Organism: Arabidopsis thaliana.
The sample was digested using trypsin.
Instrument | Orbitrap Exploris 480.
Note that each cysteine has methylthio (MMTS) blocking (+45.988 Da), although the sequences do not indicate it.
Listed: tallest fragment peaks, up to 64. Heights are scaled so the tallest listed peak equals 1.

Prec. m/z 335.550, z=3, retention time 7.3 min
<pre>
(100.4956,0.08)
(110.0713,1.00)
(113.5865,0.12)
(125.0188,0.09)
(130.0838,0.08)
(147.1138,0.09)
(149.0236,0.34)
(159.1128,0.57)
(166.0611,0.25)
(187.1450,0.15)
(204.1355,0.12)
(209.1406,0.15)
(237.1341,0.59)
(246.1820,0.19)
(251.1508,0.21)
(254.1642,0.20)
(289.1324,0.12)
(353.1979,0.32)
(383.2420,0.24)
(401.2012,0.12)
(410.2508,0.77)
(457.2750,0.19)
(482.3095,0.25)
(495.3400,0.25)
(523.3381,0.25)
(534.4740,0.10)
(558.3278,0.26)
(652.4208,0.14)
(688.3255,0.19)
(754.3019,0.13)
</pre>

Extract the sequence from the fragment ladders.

The uncharged mass of the precursor at m/z 335.550 (3+) is 1003.628 Da.

The y ions, taken from the C-terminus, build up from water plus a proton (19.018):
y1 147.1138: +128.0960 = K
y2 246.1820: +99.0682 = V
y3 383.2420: +137.0600 = H
y4 482.3095: +99.0675 = V
y6 652.4208: +170.1113 = a gap (could be A + V, or G + L/I, in either order)
The last y ion falls 352.21 short of MH+, which corresponds to residues left unassigned

b series, N-terminal end first, starting from the mass of a proton (1.007):
b2 254.1642: +253.1569 = a gap (could be P + R, in either order)
b 410.2508: +156.0866 = a gap (could be R, or G + V, in either order)
b 523.3381: +113.0873 = L/I

The complement of y 652.4208 lies 99.06 from b 254.1642: V
The complement of y 652.4208 lies 57.03 from b 410.2508: G

Putting the steps together: (253.1569 Da)VGLVHVK. This is not a full sequence. Any L could be I.

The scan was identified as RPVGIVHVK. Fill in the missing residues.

253.1569 Da is RP, whose residues add up to 253.154.
Whole peptide: calculated 1003.629 Da, measured 1003.628.

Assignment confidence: very high, 99%
Annotated peaks:
ion	m/z
y1 +K	147.1138
y2 +V	246.1820
y3 +H	383.2420
y4 +V	482.3095
y6 +GI	652.4208
b2 +RP	254.1642
b4 +VG	410.2508
b5 +I	523.3381
y1-17	130.0838
b2-17	237.1341
a5	495.3400
immonium H	110.0713